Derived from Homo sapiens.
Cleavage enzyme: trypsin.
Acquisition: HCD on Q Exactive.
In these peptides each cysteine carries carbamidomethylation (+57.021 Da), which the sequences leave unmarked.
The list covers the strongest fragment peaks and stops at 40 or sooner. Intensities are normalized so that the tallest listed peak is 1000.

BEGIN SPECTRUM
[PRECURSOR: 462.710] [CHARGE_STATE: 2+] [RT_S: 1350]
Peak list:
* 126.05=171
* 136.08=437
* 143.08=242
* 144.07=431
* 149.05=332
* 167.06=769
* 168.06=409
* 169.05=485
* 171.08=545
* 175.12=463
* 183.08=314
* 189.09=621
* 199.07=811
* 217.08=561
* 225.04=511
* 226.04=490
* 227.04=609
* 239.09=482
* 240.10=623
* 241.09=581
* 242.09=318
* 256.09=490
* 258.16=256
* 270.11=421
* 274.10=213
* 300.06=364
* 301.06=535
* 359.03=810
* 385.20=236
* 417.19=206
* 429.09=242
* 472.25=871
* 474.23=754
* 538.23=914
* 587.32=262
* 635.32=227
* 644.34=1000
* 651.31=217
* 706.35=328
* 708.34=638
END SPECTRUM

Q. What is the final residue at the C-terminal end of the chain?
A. Arginine (R).

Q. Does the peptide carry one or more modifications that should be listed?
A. Yes, it bears oxidation on M7.

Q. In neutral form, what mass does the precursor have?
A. By the relation M = (m/z − 1.00728) × 2, M is 923.405 Da.

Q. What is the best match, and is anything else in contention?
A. DTGLSEM(ox)R
Confidence in the match: near certain

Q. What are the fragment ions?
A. 644.34 -> y6-CH4SO | 538.23 -> y4 | 199.07 -> b2-H2O | 474.23 -> y4-CH4SO | 708.34 -> y6 | 189.09 -> a2 | 217.08 -> b2 | 256.09 -> b3-H2O | 175.12 -> y1 | 587.32 -> y5-CH4SO | 258.16 -> y2-CH4SO | 651.31 -> y5 | 274.10 -> b3

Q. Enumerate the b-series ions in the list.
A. b2 and b3.

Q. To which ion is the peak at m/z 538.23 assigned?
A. The peak at m/z 538.23 comes from y4, that is, the last 4 residues (SEMR), charge 1+.

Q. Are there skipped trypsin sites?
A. Missed sites: 0.

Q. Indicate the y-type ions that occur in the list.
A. y1, y4, y5 and y6.